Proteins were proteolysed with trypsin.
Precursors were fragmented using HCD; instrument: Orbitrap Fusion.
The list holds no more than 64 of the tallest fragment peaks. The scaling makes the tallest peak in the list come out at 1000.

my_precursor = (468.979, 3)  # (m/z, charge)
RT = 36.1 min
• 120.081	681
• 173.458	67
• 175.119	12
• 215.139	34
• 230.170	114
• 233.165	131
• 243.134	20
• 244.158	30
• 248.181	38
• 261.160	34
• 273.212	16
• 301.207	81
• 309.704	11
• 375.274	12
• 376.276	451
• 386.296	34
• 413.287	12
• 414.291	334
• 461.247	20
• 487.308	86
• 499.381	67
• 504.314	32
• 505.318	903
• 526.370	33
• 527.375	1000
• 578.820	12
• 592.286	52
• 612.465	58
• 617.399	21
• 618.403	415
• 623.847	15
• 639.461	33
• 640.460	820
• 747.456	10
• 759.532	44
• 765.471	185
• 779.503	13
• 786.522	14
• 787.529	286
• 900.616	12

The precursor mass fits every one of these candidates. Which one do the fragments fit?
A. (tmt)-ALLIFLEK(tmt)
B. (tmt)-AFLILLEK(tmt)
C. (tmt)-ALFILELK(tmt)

A
A count of matched b and y ions gives 11 for A, 7 for B and 6 for C.

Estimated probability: 99%
Ion assignments:
376.276,y1
505.318,y2
618.403,y3
309.704,y3(2+)
765.471,y4
301.207,b1
414.291,b2
527.375,b3
640.460,b4
787.529,b5
900.616,b6
487.308,y2-H2O
244.158,y2-H2O(2+)
747.456,y4-H2O
273.212,a1
386.296,a2
499.381,a3
612.465,a4
759.532,a5
215.139,int(LE-CO)
233.165,int(IF-CO)
243.134,int(LE)
261.160,int(IF)
120.081,F immonium
230.170,intact tag